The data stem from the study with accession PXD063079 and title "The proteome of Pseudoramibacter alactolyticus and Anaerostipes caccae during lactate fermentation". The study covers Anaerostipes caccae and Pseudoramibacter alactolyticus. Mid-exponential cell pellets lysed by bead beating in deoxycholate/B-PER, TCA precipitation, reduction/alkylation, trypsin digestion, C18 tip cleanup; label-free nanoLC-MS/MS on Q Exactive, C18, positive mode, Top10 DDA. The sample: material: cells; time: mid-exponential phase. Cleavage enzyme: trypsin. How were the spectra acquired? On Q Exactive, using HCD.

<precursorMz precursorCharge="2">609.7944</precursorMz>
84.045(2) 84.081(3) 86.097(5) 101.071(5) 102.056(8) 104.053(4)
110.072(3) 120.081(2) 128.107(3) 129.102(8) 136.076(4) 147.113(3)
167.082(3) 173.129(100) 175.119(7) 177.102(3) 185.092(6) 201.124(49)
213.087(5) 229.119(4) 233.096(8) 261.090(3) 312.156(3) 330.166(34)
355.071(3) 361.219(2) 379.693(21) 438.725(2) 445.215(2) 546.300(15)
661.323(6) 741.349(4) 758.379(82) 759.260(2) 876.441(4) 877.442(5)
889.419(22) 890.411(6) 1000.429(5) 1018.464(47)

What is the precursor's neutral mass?
Subtract 1.00728 from the m/z and multiply the result by 2: 1217.574 Da.

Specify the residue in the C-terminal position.
R, that is, arginine.

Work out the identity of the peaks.
175.119 → y1
361.219 → y3
546.300 → y5
661.323 → y6
758.379 → y7
379.693 → y7^2
889.419 → y8
445.215 → y8^2
1018.464 → y9
201.124 → b2
330.166 → b3
741.349 → y7-17
312.156 → b3-18
173.129 → a2
185.092 → int(PD-28)
213.087 → int(PD)
229.119 → int(VE)
233.096 → int(EM-28)
261.090 → int(EM)
84.045 → Imm-E-18
102.056 → Imm-E
104.053 → Imm-M

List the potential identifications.
TVEMPDNASVR
Confidence: 99%

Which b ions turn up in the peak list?
b2 and b3.